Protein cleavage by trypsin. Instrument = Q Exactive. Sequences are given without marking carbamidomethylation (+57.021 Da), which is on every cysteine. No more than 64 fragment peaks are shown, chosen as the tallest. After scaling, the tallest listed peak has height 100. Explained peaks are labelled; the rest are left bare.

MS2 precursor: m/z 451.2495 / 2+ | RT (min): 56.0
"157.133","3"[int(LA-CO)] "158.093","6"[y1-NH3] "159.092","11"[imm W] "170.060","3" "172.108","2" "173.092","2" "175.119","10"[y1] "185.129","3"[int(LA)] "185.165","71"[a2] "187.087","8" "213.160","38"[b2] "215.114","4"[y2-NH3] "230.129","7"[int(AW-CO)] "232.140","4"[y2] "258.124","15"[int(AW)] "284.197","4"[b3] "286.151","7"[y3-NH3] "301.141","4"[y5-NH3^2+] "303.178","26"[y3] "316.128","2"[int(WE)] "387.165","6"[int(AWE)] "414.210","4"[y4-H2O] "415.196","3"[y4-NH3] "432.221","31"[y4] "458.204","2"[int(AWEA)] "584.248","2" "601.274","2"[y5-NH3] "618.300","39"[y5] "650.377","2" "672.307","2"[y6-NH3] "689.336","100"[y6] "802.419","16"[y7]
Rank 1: VLAWEAGR
Match confidence: confident
Also possible: nothing close
Elemental formula: C41H64N12O11; Precursor mass error: +3.0 ppm; Intensity explained: 96%; Bonds covered: 7 of 7; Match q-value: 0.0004; Neutral mass: 900.484 Da